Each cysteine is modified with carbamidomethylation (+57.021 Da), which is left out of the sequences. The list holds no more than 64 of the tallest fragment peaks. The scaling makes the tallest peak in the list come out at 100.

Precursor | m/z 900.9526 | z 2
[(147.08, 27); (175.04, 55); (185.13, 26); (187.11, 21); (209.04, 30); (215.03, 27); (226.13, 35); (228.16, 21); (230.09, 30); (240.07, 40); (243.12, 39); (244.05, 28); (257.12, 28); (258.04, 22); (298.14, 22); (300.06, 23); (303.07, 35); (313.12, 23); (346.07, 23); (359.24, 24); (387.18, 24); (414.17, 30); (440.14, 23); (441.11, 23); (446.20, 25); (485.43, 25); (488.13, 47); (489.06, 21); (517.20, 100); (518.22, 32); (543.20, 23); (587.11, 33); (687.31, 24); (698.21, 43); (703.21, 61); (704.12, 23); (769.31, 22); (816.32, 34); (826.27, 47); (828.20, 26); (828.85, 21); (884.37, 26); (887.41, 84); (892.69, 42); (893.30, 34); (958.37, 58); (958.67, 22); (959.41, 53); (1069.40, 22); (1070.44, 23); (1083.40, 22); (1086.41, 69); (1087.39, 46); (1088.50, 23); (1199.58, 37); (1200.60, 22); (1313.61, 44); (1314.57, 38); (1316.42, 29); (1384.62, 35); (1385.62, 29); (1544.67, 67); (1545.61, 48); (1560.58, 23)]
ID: KQCANLQAAIADAE(+14.02)QR
Estimated confidence: very likely, 85%
Next best: other (long shot, 15%)
Elemental formula: C73H125N25O26S
Bonds covered: 13 of 15
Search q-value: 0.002
Observed mass: 1799.891 Da
Stretches of unproven order: K1-Q2, A11-D12
Explained peaks: y1 = 175.04, b2-NH3 = 240.07, b2 = 257.12, y2 = 303.07, y3 = 446.20, b4 = 488.13, y4 = 517.20, y4 M+1 = 518.22, a6 = 687.31, b6-NH3 = 698.21, y6 = 703.21, y6 M+1 = 704.12, y7 = 816.32, b7-NH3 = 826.27, y8 = 887.41, p-NH3++ = 892.69, y9 = 958.37, y10-NH3 = 1069.40, a10 = 1070.44, y10 = 1086.41, y10 M+1 = 1087.39, y11 = 1199.58, y11 M+1 = 1200.60, y12 = 1313.61, y12 M+1 = 1314.57, y13 = 1384.62, y13 M+1 = 1385.62, y14 = 1544.67, y14 M+1 = 1545.61

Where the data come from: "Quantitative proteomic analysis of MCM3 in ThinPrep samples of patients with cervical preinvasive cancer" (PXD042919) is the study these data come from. This one is from Homo sapiens. Sample conditions: material: cervical cytology cells (ThinPrep liquid-based sample); method: Orbitrap Fusion Lumos, DDA. enzyme=trypsin. Fragments were measured at unit resolution, so match them within 0.5 m/z.